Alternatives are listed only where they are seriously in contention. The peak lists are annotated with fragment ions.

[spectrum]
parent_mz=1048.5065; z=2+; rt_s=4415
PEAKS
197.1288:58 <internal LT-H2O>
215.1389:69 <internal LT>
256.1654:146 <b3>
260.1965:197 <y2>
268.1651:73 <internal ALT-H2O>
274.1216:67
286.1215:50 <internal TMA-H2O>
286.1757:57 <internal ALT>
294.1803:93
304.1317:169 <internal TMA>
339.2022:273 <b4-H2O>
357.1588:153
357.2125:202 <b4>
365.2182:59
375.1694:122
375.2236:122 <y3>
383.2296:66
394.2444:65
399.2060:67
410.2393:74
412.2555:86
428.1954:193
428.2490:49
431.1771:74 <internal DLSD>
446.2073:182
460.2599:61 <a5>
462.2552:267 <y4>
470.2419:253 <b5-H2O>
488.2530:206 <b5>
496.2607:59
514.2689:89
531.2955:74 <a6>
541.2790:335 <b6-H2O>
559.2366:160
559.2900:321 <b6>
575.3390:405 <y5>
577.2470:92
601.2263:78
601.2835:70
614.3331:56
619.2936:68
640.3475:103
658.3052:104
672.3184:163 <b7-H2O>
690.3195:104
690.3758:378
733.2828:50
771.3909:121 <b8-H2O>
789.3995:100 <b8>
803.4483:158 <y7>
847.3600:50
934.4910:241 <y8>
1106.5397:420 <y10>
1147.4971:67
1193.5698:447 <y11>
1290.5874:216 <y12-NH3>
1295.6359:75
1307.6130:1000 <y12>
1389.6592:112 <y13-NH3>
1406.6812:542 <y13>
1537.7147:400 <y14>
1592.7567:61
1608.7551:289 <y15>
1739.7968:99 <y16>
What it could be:
1) AALTMAMVNSGDMIDLSDIK (0.99)
Chemical formula: C87H150N22O31S3; Monoisotopic mass: 2094.9999 Da; Precursor mass error: -0.7 ppm; Intensity explained: 72%; Cleavages seen: 14 of 19; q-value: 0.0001; Protein: Pyrimidine-nucleoside phosphorylase (pdp, Q99SC3); Protein positions: 56-75; Species: Staphylococcus aureus

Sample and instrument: organism=Staphylococcus aureus. Peptides were generated by digestion with trypsin. These spectra were measured on Q Exactive.